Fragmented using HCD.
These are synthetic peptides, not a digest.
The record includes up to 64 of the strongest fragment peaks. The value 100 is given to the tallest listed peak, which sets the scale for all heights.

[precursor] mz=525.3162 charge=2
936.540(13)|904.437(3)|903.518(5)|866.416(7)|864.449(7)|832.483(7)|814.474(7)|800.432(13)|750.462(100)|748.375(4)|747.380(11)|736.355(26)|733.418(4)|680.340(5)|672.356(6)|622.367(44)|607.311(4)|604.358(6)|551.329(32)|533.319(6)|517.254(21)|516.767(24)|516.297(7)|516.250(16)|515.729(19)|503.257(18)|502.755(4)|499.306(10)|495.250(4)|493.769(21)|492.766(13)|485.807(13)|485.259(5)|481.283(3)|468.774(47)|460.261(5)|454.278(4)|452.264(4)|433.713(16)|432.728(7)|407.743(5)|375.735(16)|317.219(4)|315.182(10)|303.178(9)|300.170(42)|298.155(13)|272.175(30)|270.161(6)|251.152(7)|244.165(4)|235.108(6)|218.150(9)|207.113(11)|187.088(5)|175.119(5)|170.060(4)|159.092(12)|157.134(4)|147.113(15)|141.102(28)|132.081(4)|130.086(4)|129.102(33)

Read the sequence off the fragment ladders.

A precursor at m/z 525.3162 with charge 2+ means a neutral mass of 1048.618 Da.

y series, read from the C-terminus, beginning at water plus a proton (19.018):
y1 147.113: +128.095 = K
y2 218.150: +71.037 = A
y3 317.219: +99.069 = V
y4 454.278: +137.059 = H
y5 551.329: +97.051 = P
y6 622.367: +71.038 = A
y7 750.462: +128.095 = K
y8 936.540: +186.078 = W
Beyond the last y ion, up to the whole peptide (MH+): 113.09 = L/I

Beginning at a proton (1.007), read the b ions from the N-terminus:
b2 300.170: +299.163 = maybe L/I + W; order not shown
b4 499.306: +199.136 = maybe A + K; order not shown
b6 733.418: +234.112 = maybe A + Y, or F + S, or H + P; order not shown
b7 832.483: +99.065 = V
b8 903.518: +71.035 = A
From the end of the b ladder to the whole peptide (MH+, less water): 128.10 = K

The spectrum matches IWKAPHVAK, whose calculated mass is 1048.618 Da. Telling L from I takes more than these masses.

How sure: high
Peak labels: y1-H2O = 129.10, y1-NH3 = 130.09, y1 = 147.11, imm. W = 159.09, y2 = 218.15, a2 = 272.18, b2 = 300.17, int WK = 315.18, y3 = 317.22, y7 2+ = 375.74, b7-H2O 2+ = 407.74, b8 2+ = 452.26, y4 = 454.28, y8-NH3 2+ = 460.26, y8 2+ = 468.77, b4 = 499.31, y5 = 551.33, y6 = 622.37, b6 = 733.42, y7 = 750.46, b7-H2O = 814.47, b7 = 832.48, b8 = 903.52, y8 = 936.54